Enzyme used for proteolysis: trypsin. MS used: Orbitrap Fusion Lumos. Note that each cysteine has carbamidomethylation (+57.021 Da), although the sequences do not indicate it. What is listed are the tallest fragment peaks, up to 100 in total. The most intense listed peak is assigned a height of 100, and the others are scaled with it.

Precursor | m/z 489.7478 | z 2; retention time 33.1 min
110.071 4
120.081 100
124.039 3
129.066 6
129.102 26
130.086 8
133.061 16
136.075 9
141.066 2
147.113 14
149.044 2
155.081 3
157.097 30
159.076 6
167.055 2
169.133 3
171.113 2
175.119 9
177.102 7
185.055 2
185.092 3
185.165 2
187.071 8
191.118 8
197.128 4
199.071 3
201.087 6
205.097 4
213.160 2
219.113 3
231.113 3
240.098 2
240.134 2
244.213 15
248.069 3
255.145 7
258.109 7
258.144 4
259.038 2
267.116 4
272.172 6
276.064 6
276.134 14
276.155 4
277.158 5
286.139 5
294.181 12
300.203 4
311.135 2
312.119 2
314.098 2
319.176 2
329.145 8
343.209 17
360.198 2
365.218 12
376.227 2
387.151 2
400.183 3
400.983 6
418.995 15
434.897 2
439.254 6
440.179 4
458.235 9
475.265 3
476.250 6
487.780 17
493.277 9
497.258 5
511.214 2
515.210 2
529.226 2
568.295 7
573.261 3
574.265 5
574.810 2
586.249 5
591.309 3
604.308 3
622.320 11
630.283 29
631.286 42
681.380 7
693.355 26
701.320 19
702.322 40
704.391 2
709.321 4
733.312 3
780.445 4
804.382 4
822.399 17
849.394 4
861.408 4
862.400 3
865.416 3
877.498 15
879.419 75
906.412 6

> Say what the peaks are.
147.113 -> y(1); 294.181 -> y(2); 365.218 -> y(3); 493.277 -> y(4); 622.320 -> y(5); 693.355 -> y(6); 822.399 -> y(7); 879.419 -> y(8); 157.097 -> b(2); 286.139 -> b(3); 130.086 -> y(1)-17; 475.265 -> y(4)-18; 476.250 -> y(4)-17; 604.308 -> y(5)-18; 804.382 -> y(7)-18; 861.408 -> y(8)-18; 862.400 -> y(8)-17; 129.102 -> a(2); 258.144 -> a(3); 159.076 -> internal GE-28; 187.071 -> internal GE; 191.118 -> internal AF-28; 201.087 -> internal EA; 219.113 -> internal AF; 240.098 -> internal EQ-18; 258.109 -> internal EQ; 311.135 -> internal AEQ-18; 329.145 -> internal AEQ; 387.151 -> internal GEAE; 400.183 -> internal AEQA; 120.081 -> imm(F)

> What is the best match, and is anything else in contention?
1. VGEAEQAFK [99%]

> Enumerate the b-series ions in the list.
b2 and b3.

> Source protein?
WD domain containing protein (EHI_103410, A0A8U0WQ03), residues 959 to 967.